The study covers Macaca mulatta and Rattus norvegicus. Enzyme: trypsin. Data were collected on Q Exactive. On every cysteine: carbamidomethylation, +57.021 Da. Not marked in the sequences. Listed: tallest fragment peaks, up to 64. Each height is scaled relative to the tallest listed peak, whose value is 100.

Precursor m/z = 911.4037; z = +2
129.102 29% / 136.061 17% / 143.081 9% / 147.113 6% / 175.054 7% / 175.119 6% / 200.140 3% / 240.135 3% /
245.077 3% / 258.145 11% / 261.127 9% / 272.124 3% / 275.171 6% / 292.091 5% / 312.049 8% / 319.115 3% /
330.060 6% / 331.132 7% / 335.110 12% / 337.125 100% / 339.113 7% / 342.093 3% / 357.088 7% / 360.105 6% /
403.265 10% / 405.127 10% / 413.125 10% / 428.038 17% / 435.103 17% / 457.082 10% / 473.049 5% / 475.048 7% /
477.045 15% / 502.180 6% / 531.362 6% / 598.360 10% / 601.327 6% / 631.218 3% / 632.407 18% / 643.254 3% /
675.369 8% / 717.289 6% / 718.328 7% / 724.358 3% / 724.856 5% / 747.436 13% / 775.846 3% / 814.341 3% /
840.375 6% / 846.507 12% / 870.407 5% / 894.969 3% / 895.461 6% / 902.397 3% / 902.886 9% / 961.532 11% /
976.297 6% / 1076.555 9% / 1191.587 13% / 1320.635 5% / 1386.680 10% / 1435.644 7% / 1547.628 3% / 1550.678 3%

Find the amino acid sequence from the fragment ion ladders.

The precursor at m/z 911.4037, charge 2+, has a neutral mass of 1820.793 Da.

Beginning at water plus a proton (19.018), read the y ions from the C-terminus:
y1 147.113: +128.095 = K
y2 275.171: +128.058 = Q
y3 403.265: +128.094 = K
y4 531.362: +128.097 = K
y5 632.407: +101.045 = T
y6 747.436: +115.029 = D
y7 846.507: +99.071 = V
y8 961.532: +115.025 = D
y9 1076.555: +115.023 = D
y10 1191.587: +115.032 = D
y11 1320.635: +129.048 = E
y12 1435.644: +115.009 = D
y13 1550.678: +115.034 = D
MH+ exceeds the last y ion by 271.12, corresponding to a gap consistent with D + R

b ions: N-terminus first, starting mass one proton (1.007):
b2 143.081: +142.074 = a gap consistent with A + A
b3 272.124: +129.043 = E
b5 502.180: +230.056 = a gap consistent with D + D
b6 631.218: +129.038 = E
b? 976.297: +345.079 = a stretch of undetermined residues
b? 1547.628: +571.331 = a stretch of undetermined residues
From the last b ion to the whole peptide (MH+ - H2O): 256.16 = a gap consistent with K + Q

Putting the steps together: {142.074}EDDEDDDVDTKKQK. This is not a full sequence.

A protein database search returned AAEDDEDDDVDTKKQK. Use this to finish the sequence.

142.074 Da is AA, whose residues add up to 142.074.
Peptide mass: 1820.791 Da (calculated).

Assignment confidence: 99%
Identified fragments: {"y1-H2O": 129.102, "y5": 632.407, "y6": 747.436, "y10": 1191.587, "y7": 846.507, "y2-NH3": 258.145, "y8": 961.532, "y3": 403.265, "b2": 143.081, "precursor-NH3²⁺": 902.886, "y9": 1076.555, "y12": 1435.644, "y12²⁺": 718.328, "int EDD": 360.105, "b5": 502.180, "y2": 275.171, "b9": 976.297, "y4": 531.362, "y14²⁺": 840.375, "y1": 147.113, "y11": 1320.635, "b3": 272.124, "y13": 1550.678, "y13²⁺": 775.846, "b6": 631.218, "precursor-H2O²⁺": 902.397, "b14": 1547.628, "int EDD-H2O": 342.093}